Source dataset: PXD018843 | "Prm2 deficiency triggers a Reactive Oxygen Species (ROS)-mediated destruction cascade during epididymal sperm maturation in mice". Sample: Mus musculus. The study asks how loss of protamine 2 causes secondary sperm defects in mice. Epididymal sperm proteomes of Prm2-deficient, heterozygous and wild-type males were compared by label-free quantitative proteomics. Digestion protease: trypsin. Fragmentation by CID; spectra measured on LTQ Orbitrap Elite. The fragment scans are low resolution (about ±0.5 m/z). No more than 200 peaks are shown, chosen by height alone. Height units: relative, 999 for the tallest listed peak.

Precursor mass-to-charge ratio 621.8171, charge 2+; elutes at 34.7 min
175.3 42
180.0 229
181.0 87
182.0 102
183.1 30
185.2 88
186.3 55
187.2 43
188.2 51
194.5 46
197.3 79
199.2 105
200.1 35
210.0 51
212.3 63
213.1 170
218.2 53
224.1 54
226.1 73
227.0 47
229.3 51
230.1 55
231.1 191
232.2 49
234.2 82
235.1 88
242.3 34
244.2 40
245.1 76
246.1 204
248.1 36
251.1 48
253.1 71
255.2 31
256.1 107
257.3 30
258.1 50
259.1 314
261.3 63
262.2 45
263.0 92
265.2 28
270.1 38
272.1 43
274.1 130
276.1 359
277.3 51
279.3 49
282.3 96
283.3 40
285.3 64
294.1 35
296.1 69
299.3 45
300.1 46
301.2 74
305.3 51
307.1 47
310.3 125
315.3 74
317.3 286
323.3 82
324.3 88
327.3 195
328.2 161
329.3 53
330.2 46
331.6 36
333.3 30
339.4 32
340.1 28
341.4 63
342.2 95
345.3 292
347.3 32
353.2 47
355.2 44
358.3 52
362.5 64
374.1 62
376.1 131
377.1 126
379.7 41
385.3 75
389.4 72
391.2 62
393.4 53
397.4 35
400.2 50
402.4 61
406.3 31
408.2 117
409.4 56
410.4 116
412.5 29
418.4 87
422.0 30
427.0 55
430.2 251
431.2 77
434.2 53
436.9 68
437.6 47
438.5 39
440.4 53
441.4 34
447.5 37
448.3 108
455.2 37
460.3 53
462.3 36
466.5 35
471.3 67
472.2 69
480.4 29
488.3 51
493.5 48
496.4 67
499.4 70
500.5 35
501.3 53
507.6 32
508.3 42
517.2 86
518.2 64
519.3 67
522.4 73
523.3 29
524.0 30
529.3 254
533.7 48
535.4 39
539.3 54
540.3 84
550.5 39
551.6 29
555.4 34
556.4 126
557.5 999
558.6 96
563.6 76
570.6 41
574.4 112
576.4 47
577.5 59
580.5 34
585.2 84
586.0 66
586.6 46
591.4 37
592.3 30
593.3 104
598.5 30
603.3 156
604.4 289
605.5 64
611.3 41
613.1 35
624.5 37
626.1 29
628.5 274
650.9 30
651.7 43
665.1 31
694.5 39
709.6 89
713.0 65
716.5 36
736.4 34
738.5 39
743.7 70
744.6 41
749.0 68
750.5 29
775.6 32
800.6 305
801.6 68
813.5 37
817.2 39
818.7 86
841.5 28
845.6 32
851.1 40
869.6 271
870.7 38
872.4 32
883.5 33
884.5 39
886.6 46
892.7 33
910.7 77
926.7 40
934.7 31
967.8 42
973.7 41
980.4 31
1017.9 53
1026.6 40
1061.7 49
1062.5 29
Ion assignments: y10++ at 557.5, b2+ at 276.1, b5-H3PO4++ or b2-NH3+ at 259.1, y8+ at 800.6, b3-H3PO4+ at 345.3, y3+ at 317.3, y6+ at 628.5, y9-H3PO4+ at 869.6, y5+ at 529.3, y4+ at 430.2, y2+ at 246.1, b5-H3PO4+ at 517.2, y4+ isotope at 431.2, y8+ isotope at 801.6, y9-H3PO4+ isotope at 870.7
Peptide: KFS[Phospho]GDVVLAAR
Match confidence: confident
Competing matches: n/a
Monoisotopic mass: 1241.6169 Da
Mass error: +2.2 ppm
Explained intensity: 27%
Cleavages seen: 8 of 10
Protein's organism: Mus musculus
Observed mass: 1241.620 Da